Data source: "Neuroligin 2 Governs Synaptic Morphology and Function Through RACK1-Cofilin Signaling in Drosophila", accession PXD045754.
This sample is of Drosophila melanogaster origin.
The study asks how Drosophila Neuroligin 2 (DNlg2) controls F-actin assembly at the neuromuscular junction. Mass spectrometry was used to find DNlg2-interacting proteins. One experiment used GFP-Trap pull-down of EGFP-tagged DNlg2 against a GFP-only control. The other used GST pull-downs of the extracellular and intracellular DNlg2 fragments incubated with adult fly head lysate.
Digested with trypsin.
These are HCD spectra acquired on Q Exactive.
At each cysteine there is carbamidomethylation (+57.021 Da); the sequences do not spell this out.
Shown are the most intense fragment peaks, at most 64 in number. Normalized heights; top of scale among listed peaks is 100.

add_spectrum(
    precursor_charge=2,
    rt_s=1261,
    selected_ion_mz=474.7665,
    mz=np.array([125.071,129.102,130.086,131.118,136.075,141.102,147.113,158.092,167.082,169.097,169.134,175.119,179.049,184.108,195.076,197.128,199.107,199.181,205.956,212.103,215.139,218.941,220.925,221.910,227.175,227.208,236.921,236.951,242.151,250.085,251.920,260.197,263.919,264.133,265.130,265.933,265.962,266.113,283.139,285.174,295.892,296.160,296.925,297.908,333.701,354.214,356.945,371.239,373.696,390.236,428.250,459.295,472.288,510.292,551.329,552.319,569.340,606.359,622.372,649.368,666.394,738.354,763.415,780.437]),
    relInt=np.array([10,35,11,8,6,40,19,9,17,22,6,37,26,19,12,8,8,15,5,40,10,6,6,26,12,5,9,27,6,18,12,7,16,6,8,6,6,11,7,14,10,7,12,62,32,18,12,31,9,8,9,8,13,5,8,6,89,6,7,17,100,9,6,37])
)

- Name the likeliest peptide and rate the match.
  APNPPTPVR (confident, 99%)

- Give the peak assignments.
  666.39 [y6]; 569.34 [y5]; 212.10 [internal PN]; 141.10 [a2]; 780.44 [y7]; 175.12 [y1]; 333.70 [y6++]; 371.24 [y3]; 169.10 [b2]; 184.11 [internal PN-CO]; 354.21 [y3-NH3]; 649.37 [y6-NH3]; 285.17 [y5++]; 472.29 [y4]; 266.11 [b3-NH3]; 158.09 [y1-NH3]; 197.13 [internal PV]; 265.13 [b3-H2O]; 551.33 [y5-H2O]; 199.11 [internal PT]; 283.14 [b3]; 296.16 [internal PPT]; 169.13 [internal PV-CO]; 552.32 [y5-NH3]; 763.42 [y7-NH3]

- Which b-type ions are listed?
  b2 and b3.